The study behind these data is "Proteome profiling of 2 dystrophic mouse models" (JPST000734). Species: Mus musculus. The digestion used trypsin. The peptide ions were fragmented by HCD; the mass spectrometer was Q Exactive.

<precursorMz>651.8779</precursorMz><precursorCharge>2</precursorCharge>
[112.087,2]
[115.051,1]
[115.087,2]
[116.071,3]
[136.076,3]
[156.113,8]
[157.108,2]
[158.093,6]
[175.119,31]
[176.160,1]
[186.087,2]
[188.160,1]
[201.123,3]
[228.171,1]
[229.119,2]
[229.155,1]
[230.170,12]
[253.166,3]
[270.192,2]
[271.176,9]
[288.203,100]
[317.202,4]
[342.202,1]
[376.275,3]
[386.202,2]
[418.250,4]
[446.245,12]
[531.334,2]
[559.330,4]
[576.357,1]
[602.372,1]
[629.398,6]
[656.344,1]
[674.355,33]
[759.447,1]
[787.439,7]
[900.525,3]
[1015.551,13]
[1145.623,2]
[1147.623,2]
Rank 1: [+229.1629]-SELDLLDIR (favoured); alternatively [+229.1629]-SEIDLLDIR (outside chance)
Precursor neutral mass: 1301.741 Da
Identified fragments (top candidate):
m/z 112.087: Imm-R-17
m/z 157.108: y1-18
m/z 158.093: y1-17
m/z 175.119: y1
m/z 201.123: internal LD-28
m/z 229.119: internal LD
m/z 230.170: cleaved tag
m/z 270.192: y2-18
m/z 271.176: y2-17
m/z 288.203: y2
m/z 317.202: b1
m/z 342.202: internal LDL
m/z 386.202: y3-17
m/z 418.250: a2
m/z 446.245: b2
m/z 531.334: a3
m/z 559.330: b3
m/z 629.398: y5
m/z 656.344: b4-18
m/z 674.355: b4
m/z 759.447: a5
m/z 787.439: b5
m/z 900.525: b6
m/z 1015.551: b7